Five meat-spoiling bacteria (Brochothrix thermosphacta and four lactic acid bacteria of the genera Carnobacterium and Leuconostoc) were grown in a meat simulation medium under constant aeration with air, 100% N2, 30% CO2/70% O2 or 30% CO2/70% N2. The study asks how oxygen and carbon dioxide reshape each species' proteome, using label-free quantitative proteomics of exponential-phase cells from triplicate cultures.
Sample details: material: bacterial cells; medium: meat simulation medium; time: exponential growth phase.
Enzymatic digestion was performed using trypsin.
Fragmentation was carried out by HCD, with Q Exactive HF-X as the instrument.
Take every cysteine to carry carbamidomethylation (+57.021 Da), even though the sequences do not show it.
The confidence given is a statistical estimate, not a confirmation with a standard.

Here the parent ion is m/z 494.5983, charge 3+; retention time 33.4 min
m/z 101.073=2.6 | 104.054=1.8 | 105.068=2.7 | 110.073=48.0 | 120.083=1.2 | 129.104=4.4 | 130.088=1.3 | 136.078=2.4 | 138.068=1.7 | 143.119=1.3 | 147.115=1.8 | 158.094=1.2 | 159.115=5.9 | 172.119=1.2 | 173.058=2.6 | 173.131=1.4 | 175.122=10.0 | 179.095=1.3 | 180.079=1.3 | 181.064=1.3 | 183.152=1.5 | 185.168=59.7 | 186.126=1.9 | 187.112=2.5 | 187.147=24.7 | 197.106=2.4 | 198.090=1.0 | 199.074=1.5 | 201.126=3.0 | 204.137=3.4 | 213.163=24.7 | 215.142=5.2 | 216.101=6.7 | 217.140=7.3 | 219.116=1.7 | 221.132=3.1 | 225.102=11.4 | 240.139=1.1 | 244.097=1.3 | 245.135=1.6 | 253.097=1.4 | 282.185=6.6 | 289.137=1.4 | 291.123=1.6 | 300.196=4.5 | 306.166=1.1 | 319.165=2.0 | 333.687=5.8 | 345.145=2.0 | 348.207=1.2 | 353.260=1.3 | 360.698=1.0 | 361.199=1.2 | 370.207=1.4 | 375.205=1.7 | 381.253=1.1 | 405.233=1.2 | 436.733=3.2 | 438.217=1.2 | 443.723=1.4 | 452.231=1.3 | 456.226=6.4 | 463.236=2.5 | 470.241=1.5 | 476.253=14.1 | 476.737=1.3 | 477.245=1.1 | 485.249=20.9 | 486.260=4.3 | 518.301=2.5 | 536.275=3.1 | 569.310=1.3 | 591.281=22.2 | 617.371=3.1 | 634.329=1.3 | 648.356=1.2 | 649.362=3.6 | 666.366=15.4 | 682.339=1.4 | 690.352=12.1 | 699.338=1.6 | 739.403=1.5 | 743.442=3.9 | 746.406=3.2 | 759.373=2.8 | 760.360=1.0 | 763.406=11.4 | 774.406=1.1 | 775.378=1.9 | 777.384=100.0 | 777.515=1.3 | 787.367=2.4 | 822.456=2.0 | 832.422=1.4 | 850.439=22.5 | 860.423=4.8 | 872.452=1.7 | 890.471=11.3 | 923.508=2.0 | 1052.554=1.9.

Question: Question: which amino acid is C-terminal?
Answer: The residue is lysine (K).

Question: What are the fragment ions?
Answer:
imm H 110.073
a2 187.147
y6 666.366
y4 456.226
y6++ 333.687
b2 215.142
y1-H2O 129.104
y2 204.137
imm Q 101.073
y2-NH3 187.112
int. PIHD 463.236
y9 923.508
y8 822.456
int. SQE 345.145
y3 319.165
y2-H2O 186.126
y10 1052.554
y1 147.115
b7-H2O 699.338
y1-NH3 130.088
y5 569.310
y12++ 634.329
int. PIH 348.207
y4-H2O 438.217
y6-H2O 648.356

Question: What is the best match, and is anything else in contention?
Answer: TLSQETGVPIHDGK [99%]
Likely interfering peptide: HSNLMVMR [z=2] - y1 175.122, b2 225.102, y2 306.166, y3 405.233, b4 452.231, y4 536.275, y5 649.362, y6 763.406, y7 850.439